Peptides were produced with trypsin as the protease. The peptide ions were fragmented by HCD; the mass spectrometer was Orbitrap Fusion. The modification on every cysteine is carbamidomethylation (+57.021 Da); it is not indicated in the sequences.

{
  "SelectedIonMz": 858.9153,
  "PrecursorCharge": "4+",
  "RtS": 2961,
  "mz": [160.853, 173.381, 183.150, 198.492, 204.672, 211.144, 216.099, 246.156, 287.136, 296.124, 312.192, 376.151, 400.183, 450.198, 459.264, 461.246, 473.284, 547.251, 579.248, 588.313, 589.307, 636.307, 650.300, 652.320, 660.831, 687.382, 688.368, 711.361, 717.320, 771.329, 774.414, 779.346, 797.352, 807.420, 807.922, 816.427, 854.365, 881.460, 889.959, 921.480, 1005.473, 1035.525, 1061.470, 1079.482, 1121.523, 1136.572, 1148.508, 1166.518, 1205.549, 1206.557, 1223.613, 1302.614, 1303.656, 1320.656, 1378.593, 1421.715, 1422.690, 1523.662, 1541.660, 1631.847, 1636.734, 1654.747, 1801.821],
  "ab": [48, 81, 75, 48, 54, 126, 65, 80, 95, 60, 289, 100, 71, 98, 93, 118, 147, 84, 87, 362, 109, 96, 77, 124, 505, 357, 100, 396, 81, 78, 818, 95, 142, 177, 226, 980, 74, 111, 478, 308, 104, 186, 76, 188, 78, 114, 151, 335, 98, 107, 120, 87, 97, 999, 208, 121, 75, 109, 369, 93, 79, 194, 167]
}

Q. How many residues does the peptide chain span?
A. The peptide is 33 residues long.

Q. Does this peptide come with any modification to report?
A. Yes. Modification list: deamidation on N15.

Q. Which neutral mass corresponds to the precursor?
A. The value is 3431.632 Da, the product of (m/z − 1.00728) and 4.

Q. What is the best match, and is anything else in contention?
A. GGTAYFAEGPGASPN(+0.98)YIFPLTPSTNFSVDNLAR, probability 0.95

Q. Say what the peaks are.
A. y12 = 1320.66, y15++ = 816.43, y7 = 774.41, y12++ = 660.83, y16++ = 889.96, y13++ = 711.36, b16 = 1541.66, y5 = 588.31, y6 = 687.38, b13 = 1166.52, y8 = 921.48, internal-PLT = 312.19, y15-NH3++ = 807.92, b15 = 1378.59, b17 = 1654.75, b12 = 1079.48, y9 = 1035.53, y15-H2O++ = 807.42, b18 = 1801.82, b13-H2O = 1148.51, y4 = 473.28, b8 = 797.35, internal-PL = 211.14, y12-NH3++ = 652.32, y13 = 1421.72, y11 = 1223.61, y8++ = 461.25, y10 = 1136.57, y16-NH3++ = 881.46, b16-H2O = 1523.66, internal-PN(+0.98)Y = 376.15, b5 = 450.20, internal-PN(+0.98)YIF = 636.31, b4 = 287.14, b8-H2O = 779.35, internal-FPLT = 459.26, y15 = 1631.85, internal-PSTNF = 547.25, y2 = 246.16, b17-H2O = 1636.73, b7-H2O = 650.30, b12-H2O = 1061.47, internal-PL-CO = 183.15, b9 = 854.37, internal-PSTN = 400.18, b3 = 216.10

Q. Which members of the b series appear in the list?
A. b3, b4, b5, b8, b9, b12, b13, b15, b16, b17 and b18.

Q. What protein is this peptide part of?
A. Periplasmic oligopeptide-binding protein (oppA, A0A0D8FXN5), residues 56 to 88.